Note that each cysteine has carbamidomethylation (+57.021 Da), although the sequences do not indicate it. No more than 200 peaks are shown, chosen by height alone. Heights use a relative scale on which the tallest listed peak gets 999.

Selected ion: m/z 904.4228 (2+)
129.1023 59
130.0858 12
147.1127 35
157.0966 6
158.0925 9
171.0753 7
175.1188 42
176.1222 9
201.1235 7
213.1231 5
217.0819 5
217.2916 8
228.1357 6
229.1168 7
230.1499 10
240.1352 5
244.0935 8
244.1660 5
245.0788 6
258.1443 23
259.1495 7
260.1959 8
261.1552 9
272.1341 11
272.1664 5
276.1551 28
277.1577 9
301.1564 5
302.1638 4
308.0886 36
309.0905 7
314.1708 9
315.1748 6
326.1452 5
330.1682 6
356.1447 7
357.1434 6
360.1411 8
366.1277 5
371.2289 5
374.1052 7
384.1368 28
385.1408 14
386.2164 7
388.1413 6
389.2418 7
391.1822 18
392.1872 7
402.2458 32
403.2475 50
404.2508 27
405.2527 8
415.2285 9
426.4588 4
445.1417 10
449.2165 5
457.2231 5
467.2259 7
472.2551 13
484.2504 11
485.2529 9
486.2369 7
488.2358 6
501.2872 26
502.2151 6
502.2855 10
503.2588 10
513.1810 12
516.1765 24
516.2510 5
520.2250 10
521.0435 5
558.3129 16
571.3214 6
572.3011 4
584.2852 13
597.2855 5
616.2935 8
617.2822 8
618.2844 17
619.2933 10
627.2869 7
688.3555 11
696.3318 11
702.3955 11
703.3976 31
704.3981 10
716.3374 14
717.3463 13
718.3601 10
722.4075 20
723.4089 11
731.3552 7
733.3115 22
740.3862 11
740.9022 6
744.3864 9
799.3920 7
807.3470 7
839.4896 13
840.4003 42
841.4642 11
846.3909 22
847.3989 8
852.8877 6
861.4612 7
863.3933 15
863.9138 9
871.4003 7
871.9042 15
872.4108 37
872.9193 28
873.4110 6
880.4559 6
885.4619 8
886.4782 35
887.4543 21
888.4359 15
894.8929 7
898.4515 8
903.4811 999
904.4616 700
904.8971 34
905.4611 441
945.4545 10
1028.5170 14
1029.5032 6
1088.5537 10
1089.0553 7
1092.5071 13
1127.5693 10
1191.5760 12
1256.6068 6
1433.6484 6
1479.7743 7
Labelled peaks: 129.10 = y1-H2O, 130.09 = y1-NH3, 147.11 = y1, 213.12 = b2-NH3, 230.15 = b2, 261.16 = y2, 486.24 = y4-NH3, 488.24 = b4, 503.26 = y4, 617.28 = b5, 618.28 = y5, 619.29 = y5 iso1, 688.36 = a6, 716.34 = b6, 733.31 = y6, 846.39 = y7, 847.40 = y7 iso1, 863.39 = b7, 898.45 = b8-CH4SO, 945.45 = y8, 1092.51 = y9, 1127.57 = y10-CH4SO, 1191.58 = y10, 1256.61 = y11-CH4SO, 1433.65 = b12
Proposed sequence: KTEEEVM(ox)VLDDQNNK, probability 0.99
Chemical formula: C73H122N20O31S
Theoretical neutral mass: 1806.8306 Da
Explained intensity: 9%
Bonds covered: 12 of 14
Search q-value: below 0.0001
Source protein: Myosin-9 isoform X1 (myh9b, A0AC58J082)
Species: Danio rerio
Neutral mass: 1806.831 Da
Stretches of unproven order: K1-T2

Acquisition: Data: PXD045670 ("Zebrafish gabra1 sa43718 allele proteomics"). Derived from Danio rerio. Sample details: material: whole brain homogenate. The digest was prepared with trypsin. Instrument used: Q Exactive.